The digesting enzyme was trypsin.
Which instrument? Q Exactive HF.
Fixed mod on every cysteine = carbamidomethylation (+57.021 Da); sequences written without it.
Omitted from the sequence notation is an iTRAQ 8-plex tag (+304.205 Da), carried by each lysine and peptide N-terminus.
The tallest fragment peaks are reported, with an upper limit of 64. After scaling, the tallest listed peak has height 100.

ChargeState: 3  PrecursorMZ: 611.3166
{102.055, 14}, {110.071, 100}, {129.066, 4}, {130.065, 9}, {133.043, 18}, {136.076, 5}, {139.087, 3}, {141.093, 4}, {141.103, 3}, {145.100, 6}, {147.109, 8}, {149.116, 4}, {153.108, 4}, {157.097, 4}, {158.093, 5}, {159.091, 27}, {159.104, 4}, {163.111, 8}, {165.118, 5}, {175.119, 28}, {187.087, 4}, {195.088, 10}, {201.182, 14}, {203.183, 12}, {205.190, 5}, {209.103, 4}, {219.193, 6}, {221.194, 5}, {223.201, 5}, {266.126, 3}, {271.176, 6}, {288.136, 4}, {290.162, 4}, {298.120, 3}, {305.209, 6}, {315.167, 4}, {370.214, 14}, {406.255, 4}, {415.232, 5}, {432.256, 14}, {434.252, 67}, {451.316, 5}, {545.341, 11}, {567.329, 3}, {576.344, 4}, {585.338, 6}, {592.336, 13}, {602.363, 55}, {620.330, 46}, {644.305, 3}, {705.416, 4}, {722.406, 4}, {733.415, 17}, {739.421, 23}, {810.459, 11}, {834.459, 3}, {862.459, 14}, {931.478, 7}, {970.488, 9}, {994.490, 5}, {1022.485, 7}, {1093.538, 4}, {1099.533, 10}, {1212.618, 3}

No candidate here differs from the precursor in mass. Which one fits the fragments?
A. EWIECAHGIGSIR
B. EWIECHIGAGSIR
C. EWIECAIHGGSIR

The peptide is EWIECAHGIGSIR (A).

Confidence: high
Marked peaks:
m/z 110.071: imm(H)
m/z 434.252: b1
m/z 602.363: y6
m/z 620.330: b2
m/z 175.119: y1
m/z 159.091: imm(W)
m/z 739.421: y7
m/z 133.043: imm(C(cam))
m/z 733.415: b3
m/z 432.256: y4
m/z 102.055: imm(E)
m/z 862.459: b4
m/z 370.214: y7(2+)
m/z 592.336: a2
m/z 545.341: y5
m/z 810.459: y8
m/z 1099.533: y10
m/z 195.088: int(HG)
m/z 970.488: y9
m/z 1022.485: b5
m/z 585.338: y6-NH3
m/z 271.176: y2-NH3
m/z 158.093: y1-NH3
m/z 415.232: y4-NH3
m/z 994.490: a5
m/z 406.255: a1
m/z 1093.538: b6
m/z 705.416: a3
m/z 315.167: int(GIGS)
m/z 209.103: int(AH)
m/z 1212.618: y11
m/z 266.126: int(AHG)
m/z 644.305: b8(2+)